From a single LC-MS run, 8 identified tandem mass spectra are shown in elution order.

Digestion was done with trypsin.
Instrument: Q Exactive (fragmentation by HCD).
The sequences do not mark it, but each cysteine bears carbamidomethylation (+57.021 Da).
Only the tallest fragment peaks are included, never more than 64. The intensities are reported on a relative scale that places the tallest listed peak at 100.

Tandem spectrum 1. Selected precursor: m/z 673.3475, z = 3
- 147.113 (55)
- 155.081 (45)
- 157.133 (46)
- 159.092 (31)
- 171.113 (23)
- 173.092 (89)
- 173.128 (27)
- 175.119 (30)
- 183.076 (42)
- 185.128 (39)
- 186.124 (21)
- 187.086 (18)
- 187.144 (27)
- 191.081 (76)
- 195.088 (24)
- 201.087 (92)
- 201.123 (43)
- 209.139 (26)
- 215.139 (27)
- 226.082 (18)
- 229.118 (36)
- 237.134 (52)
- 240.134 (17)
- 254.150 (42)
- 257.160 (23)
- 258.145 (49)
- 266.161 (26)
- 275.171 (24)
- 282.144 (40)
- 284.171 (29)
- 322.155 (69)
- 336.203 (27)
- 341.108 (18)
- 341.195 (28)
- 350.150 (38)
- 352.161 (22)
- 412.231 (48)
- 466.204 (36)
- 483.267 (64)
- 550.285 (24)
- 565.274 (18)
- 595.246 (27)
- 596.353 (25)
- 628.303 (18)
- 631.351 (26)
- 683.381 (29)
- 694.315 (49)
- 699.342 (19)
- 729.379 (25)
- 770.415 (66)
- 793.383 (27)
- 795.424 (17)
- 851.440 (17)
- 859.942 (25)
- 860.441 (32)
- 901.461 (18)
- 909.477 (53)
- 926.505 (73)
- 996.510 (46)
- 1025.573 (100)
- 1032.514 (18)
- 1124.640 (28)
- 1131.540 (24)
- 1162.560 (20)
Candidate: EAVENDVHVVGVSSLAAGHK (99%)
Elemental formula: C86H140N26O30 | Calculated mass: 2017.0229 Da | Intensity explained: 61% | Bonds covered: 15 of 19
Fragment assignments: {"y1": 147.11, "int. LA-CO": 157.13, "int. AV": 171.11, "a2": 173.09, "int. SL-CO": 173.13, "b2-H2O": 183.08, "int. LA": 185.13, "int. GH": 195.09, "b2": 201.09, "int. SL": 201.12, "int. VH-CO": 209.14, "int. VE": 229.12, "int. VH": 237.13, "y2-H2O": 266.16, "b3-H2O": 282.14, "y2": 284.17, "int. VHV": 336.20, "y3": 341.20, "int. DVH": 352.16, "y4": 412.23, "int. NDVH": 466.20, "y5": 483.27, "y6": 596.35, "y13(2+)": 631.35, "y7": 683.38, "y8": 770.42, "y16(2+)": 795.42, "y17(2+)": 859.94, "y17(2+) 13C": 860.44, "y18(2+)": 909.48, "y10": 926.51, "y11": 1025.57, "y12": 1124.64, "b11-H2O": 1131.54}

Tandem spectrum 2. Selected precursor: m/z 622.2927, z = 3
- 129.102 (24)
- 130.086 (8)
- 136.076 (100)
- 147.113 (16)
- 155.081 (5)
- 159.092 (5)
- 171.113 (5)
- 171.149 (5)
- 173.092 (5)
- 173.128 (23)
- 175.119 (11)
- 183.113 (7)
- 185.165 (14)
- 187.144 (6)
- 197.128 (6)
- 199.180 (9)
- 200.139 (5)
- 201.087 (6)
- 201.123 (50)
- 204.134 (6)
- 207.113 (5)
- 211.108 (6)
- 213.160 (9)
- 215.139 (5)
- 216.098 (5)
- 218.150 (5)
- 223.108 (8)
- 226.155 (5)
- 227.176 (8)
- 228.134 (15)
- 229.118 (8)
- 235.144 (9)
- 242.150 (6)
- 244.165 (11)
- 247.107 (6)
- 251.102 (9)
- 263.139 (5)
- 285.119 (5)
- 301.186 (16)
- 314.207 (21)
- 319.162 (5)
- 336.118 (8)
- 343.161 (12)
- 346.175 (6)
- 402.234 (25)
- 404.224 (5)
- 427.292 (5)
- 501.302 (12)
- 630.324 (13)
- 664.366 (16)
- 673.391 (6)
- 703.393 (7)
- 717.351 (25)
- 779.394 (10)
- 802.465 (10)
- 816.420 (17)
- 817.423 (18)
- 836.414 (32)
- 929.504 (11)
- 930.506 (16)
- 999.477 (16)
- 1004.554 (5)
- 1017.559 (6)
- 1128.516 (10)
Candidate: YSISNTAEYGDYVTGPK (99%)
Elemental formula: C83H121N19O30 | Calculated mass: 1863.8527 Da | Intensity explained: 43% | Bonds covered: 11 of 16
Fragment assignments: {"y1-H2O": 129.10, "y1-NH3": 130.09, "Y immonium": 136.08, "y1": 147.11, "a2": 223.11, "y2-H2O": 226.16, "y5-H2O(2+)": 242.15, "y2": 244.17, "b2": 251.10, "y3": 301.19, "int. YGD": 336.12, "b3-H2O": 346.18, "y4": 402.23, "y5": 501.30, "y6": 664.37, "y7": 779.39, "y8": 836.41, "y9": 999.48, "y10": 1128.52}

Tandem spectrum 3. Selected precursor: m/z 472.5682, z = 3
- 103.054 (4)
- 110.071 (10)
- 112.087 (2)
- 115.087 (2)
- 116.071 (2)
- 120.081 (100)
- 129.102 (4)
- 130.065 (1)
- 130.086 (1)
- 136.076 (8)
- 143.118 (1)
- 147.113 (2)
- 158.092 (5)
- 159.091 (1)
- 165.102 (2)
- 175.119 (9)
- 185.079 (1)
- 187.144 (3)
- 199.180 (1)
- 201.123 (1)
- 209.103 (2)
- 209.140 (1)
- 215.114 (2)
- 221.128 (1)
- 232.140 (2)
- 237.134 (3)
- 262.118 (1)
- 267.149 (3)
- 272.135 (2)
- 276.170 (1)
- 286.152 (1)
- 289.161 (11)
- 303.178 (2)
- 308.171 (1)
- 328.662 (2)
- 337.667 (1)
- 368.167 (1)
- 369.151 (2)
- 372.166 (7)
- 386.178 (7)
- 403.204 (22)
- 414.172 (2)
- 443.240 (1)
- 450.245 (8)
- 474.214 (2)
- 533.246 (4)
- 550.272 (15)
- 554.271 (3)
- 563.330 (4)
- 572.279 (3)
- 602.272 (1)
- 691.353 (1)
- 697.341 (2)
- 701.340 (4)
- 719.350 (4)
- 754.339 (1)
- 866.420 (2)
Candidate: YAHVTFFFNGGR (99%)
Elemental formula: C68H90N18O16 | Calculated mass: 1414.6782 Da | Intensity explained: 79% | Bonds covered: 8 of 11
Fragment assignments: {"H immonium": 110.07, "R-NH3 immonium": 112.09, "F immonium": 120.08, "Y immonium": 136.08, "y1-NH3": 158.09, "y1": 175.12, "int. VT": 201.12, "int. AH": 209.10, "int. HV-CO": 209.14, "y2-NH3": 215.11, "y2": 232.14, "int. HV": 237.13, "int. FN": 262.12, "y3-NH3": 272.14, "y3": 289.16, "int. AHV": 308.17, "b3": 372.17, "y4-NH3": 386.18, "y4": 403.20, "y5-NH3": 533.25, "y5": 550.27, "b5-H2O": 554.27, "b5": 572.28, "a6": 691.35, "y6": 697.34, "b6-H2O": 701.34, "b6": 719.35, "b7": 866.42}

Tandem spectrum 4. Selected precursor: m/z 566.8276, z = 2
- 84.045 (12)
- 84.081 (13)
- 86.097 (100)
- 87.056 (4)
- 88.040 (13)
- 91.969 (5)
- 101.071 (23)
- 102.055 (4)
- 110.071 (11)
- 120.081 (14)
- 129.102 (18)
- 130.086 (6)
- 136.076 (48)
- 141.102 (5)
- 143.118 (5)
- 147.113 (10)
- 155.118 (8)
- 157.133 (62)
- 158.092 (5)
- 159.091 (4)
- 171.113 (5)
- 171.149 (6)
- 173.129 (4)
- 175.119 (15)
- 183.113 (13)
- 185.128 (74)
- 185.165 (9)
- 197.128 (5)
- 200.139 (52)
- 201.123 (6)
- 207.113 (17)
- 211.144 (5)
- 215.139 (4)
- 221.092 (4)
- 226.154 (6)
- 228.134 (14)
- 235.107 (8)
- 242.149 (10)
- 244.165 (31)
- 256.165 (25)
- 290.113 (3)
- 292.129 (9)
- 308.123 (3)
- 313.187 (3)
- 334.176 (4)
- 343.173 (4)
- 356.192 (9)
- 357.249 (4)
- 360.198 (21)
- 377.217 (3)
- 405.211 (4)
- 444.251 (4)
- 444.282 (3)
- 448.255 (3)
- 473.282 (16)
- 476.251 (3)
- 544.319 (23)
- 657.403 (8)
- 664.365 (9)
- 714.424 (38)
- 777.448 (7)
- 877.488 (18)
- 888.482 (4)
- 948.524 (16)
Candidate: ALAYGLAIGGAR (99%)
Elemental formula: C51H85N15O14 | Calculated mass: 1131.6400 Da | Intensity explained: 62% | Bonds covered: 8 of 11
Fragment assignments: {"L/I immonium": 86.10, "Y immonium": 136.08, "int. GL-CO": 143.12, "a2": 157.13, "y1-NH3": 158.09, "int. GL": 171.11, "y1": 175.12, "b2": 185.13, "int. AY-CO": 207.11, "int. YG": 221.09, "int. IGG": 228.13, "int. AY": 235.11, "int. GLA": 242.15, "b3": 256.17, "int. AYG": 292.13, "int. YGL": 334.18, "y4-NH3": 343.17, "y4": 360.20, "int. LAYG": 405.21, "a5": 448.26, "y5": 473.28, "b5": 476.25, "y6": 544.32, "y7": 657.40, "y8": 714.42, "y9": 877.49, "y10": 948.52}

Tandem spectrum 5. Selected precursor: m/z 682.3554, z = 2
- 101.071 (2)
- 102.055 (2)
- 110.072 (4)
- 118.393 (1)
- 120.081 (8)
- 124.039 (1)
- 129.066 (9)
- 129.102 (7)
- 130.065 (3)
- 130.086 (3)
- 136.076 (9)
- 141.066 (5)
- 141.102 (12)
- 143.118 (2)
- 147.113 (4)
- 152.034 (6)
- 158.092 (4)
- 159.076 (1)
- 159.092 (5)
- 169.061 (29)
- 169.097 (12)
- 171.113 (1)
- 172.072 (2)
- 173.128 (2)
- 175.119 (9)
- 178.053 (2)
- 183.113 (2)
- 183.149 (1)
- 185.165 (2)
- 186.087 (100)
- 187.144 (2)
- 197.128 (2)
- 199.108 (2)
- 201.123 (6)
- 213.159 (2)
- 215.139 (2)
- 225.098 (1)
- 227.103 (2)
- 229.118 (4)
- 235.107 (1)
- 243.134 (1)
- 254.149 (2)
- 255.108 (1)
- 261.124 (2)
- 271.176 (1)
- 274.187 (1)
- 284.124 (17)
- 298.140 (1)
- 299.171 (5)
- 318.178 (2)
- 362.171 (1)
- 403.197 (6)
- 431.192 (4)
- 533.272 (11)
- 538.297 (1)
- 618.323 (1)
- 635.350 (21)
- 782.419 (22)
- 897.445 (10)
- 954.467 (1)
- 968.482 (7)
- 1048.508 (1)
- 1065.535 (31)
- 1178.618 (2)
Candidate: GQIPADFPYTVR (99%)
Elemental formula: C63H94N16O18 | Calculated mass: 1362.6932 Da | Intensity explained: 78% | Bonds covered: 9 of 11
Fragment assignments: {"Q immonium": 101.07, "F immonium": 120.08, "Y immonium": 136.08, "int. PA-CO": 141.10, "a2": 158.09, "b2-NH3": 169.06, "int. PA": 169.10, "int. TV-CO": 173.13, "y1": 175.12, "int. TV-H2O": 183.11, "b2": 186.09, "int. TV": 201.12, "int. PY": 261.12, "a3": 271.18, "y2": 274.19, "int. PAD": 284.12, "b3": 299.17, "int. PYT": 362.17, "int. PADF": 431.19, "y9(2+)": 533.27, "y4": 538.30, "y5-NH3": 618.32, "y5": 635.35, "y6": 782.42, "y7": 897.45, "y8": 968.48, "y9-NH3": 1048.51, "y9": 1065.54, "y10": 1178.62}

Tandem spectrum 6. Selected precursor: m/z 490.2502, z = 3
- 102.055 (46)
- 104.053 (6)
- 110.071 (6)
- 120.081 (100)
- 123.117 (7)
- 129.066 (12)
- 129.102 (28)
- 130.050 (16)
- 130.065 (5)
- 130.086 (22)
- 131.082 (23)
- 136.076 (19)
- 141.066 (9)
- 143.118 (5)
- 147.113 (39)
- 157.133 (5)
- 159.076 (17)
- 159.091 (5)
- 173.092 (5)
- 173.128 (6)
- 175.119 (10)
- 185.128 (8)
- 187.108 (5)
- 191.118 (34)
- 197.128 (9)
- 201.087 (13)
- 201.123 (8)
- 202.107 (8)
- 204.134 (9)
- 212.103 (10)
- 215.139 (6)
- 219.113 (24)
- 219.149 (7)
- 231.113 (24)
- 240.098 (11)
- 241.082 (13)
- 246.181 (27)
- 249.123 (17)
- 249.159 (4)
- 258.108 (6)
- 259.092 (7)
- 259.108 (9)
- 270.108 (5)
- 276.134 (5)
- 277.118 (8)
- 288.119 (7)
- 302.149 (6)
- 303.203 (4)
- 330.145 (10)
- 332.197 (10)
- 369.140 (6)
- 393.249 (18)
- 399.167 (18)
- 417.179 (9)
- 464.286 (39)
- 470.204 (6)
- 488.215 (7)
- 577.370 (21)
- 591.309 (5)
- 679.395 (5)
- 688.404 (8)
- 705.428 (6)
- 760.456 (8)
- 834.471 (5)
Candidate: EFASAEEQIAFVK (99%)
Elemental formula: C67H101N15O22 | Calculated mass: 1467.7246 Da | Intensity explained: 72% | Bonds covered: 8 of 12
Fragment assignments: {"a1": 102.06, "F immonium": 120.08, "y1-H2O": 129.10, "y1-NH3": 130.09, "int. AS-CO": 131.08, "int. AS-H2O": 141.07, "y1": 147.11, "int. IA-CO": 157.13, "int. AS": 159.08, "int. AE-CO": 173.09, "int. IA": 185.13, "int. FA-CO": 191.12, "y3(2+)": 197.13, "int. AE": 201.09, "int. FA": 219.11, "int. EQ-H2O": 240.10, "int. EE-H2O": 241.08, "y2": 246.18, "a2": 249.12, "int. EQ": 258.11, "int. EE": 259.09, "b2-H2O": 259.11, "int. SAE-H2O": 270.11, "b2": 277.12, "int. SAE": 288.12, "b3-H2O": 330.15, "int. IAF": 332.20, "y3": 393.25, "b4-H2O": 417.18, "y4": 464.29, "b5-H2O": 488.22, "y5": 577.37, "y6-NH3": 688.40, "y6": 705.43, "y7": 834.47}

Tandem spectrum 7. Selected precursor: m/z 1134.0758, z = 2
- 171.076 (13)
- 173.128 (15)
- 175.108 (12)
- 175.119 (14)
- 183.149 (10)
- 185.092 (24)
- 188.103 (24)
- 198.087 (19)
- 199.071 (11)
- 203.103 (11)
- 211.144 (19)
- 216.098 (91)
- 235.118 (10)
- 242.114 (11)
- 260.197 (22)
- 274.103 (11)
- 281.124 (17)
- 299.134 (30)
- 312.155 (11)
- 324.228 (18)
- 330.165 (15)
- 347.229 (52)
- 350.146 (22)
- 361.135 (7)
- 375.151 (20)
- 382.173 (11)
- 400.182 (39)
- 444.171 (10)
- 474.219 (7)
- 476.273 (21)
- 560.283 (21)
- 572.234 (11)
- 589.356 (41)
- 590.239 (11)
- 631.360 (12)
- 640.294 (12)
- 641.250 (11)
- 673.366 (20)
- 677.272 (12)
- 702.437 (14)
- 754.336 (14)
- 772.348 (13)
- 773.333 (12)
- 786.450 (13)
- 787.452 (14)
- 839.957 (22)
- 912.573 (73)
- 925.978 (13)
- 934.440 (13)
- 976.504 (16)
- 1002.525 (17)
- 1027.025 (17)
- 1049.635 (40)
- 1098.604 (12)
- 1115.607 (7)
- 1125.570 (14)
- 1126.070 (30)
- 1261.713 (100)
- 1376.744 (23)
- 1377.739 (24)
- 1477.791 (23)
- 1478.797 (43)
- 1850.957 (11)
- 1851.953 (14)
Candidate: NTTTGDSLTDPDHPLILESLK (99%)
Elemental formula: C97H159N25O37 | Calculated mass: 2266.1329 Da | Intensity explained: 74% | Bonds covered: 13 of 20
Fragment assignments: {"int. TT-CO": 175.11, "int. PL-CO": 183.15, "int. TT-H2O": 185.09, "a2": 188.10, "b2-H2O": 198.09, "b2-NH3": 199.07, "int. TT": 203.10, "int. PL": 211.14, "b2": 216.10, "int. HP": 235.12, "y2": 260.20, "int. TGD": 274.10, "b3-H2O": 299.13, "int. LTD-H2O": 312.16, "int. PLI": 324.23, "int. LTD": 330.17, "y3": 347.23, "int. PDH": 350.15, "int. TGDS": 361.14, "int. TTGD": 375.15, "b4-H2O": 400.18, "y4": 476.27, "int. PDHPL": 560.28, "b6-H2O": 572.23, "y5": 589.36, "b6": 590.24, "y11(2+)": 631.36, "int. PDHPLI": 673.37, "b7": 677.27, "y6": 702.44, "b8-H2O": 772.35, "b8-NH3": 773.33, "y8": 912.57, "y9": 1049.64, "precursor-NH3(2+)": 1125.57, "precursor-NH3(2+) 13C": 1126.07, "y11": 1261.71, "y12": 1376.74, "y12 13C": 1377.74, "y13": 1477.79}

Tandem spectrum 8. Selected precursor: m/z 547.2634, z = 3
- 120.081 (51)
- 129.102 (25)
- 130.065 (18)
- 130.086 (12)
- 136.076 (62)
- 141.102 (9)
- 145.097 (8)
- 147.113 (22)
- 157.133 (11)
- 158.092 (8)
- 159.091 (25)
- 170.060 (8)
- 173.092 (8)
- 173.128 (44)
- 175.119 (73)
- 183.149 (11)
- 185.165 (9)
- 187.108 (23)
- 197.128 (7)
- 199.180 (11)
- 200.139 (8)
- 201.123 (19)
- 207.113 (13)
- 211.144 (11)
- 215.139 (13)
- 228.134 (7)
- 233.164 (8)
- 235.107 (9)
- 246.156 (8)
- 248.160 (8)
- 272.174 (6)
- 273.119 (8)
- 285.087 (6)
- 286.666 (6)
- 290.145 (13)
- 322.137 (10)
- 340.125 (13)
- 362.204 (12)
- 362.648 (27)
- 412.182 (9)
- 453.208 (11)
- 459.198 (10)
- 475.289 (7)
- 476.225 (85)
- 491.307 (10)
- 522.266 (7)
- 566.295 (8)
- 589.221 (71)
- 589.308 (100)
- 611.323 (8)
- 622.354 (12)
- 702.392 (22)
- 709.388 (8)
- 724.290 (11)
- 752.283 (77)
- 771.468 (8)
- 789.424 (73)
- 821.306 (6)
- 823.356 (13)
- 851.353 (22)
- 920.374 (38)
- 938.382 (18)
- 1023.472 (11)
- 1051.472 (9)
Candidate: SDRDDYVSIIWDR (99%)
Elemental formula: C71H106N20O25 | Calculated mass: 1638.7638 Da | Intensity explained: 64% | Bonds covered: 8 of 12
Fragment assignments: {"Y immonium": 136.08, "y1-NH3": 158.09, "W immonium": 159.09, "int. SI-CO": 173.13, "y1": 175.12, "int. VS": 187.11, "int. SI": 201.12, "y2-NH3": 273.12, "y2": 290.15, "y3-NH3": 459.20, "y3": 476.23, "b5": 589.22, "y4": 589.31, "y5": 702.39, "a6": 724.29, "b6": 752.28, "y6": 789.42, "a7": 823.36, "b7": 851.35, "b8-H2O": 920.37, "b8": 938.38, "a9": 1023.47, "b9": 1051.47}